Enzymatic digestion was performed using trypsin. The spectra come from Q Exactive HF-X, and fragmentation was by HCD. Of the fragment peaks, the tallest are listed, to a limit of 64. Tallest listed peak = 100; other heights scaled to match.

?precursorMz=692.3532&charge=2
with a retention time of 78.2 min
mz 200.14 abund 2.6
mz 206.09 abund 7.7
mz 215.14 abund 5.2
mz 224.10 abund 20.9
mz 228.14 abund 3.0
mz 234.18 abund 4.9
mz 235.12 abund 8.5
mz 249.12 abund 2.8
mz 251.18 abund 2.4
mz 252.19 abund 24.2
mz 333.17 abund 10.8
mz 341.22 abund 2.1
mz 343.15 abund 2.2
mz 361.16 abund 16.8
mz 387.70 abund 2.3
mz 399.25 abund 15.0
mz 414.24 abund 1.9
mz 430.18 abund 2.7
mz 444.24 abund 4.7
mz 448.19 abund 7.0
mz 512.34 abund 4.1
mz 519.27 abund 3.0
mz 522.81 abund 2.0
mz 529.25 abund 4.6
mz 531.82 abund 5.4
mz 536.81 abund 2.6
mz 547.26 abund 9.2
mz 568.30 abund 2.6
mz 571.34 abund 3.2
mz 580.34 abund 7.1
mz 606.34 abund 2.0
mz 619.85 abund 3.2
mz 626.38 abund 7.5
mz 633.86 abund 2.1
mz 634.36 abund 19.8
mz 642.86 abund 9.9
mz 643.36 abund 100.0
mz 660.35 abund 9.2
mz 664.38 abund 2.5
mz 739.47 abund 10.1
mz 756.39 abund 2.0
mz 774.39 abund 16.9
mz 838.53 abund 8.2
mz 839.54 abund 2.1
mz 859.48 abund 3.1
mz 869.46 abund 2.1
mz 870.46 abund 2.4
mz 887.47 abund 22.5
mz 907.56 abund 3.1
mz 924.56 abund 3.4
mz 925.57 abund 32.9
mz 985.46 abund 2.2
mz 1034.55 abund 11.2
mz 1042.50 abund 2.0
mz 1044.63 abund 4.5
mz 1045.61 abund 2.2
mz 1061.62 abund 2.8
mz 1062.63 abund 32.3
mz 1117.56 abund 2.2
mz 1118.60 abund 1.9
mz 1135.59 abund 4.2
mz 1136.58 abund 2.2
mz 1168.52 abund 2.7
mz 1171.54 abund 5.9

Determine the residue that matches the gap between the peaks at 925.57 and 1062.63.
The gap equals 137.06 and corresponds to histidine (H), which has a residue mass of 137.06.

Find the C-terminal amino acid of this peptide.
Lysine (K).

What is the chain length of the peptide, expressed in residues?
Number of residues: 12.

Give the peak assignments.
m/z 252.19: y2 +TK[Label:2H(4)]
m/z 399.25: y3 +F
m/z 512.34: y4 +I
m/z 626.38: y5 +N
m/z 739.47: y6 +I
m/z 838.53: y7 +V
m/z 925.57: y8 +S
m/z 1062.63: y9 +H
m/z 531.82: y9++
m/z 580.34: y10++ +P
m/z 985.46: b9
m/z 234.18: y2-H2O
m/z 907.56: y8-H2O
m/z 522.81: y9-H2O++
m/z 571.34: y10-H2O++
m/z 224.10: b3-H3PO4
m/z 361.16: b4-H3PO4
m/z 448.19: b5-H3PO4
m/z 547.26: b6-H3PO4
m/z 660.35: b7-H3PO4
m/z 774.39: b8-H3PO4
m/z 387.70: b8-H3PO4++
m/z 887.47: b9-H3PO4
m/z 444.24: b9-H3PO4++
m/z 1034.55: b10-H3PO4
m/z 1135.59: b11-H3PO4
m/z 568.30: b11-H3PO4++
m/z 643.36: parent-H3PO4++
m/z 200.14: IN-CO internal
m/z 228.14: IN internal
m/z 235.12: PH internal
m/z 249.12: FT internal
m/z 341.22: INI internal
m/z 414.24: SVIN internal

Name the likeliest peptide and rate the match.
GS[Phospho]PHSVINIFTK[Label:2H(4)]
Estimated confidence: 99%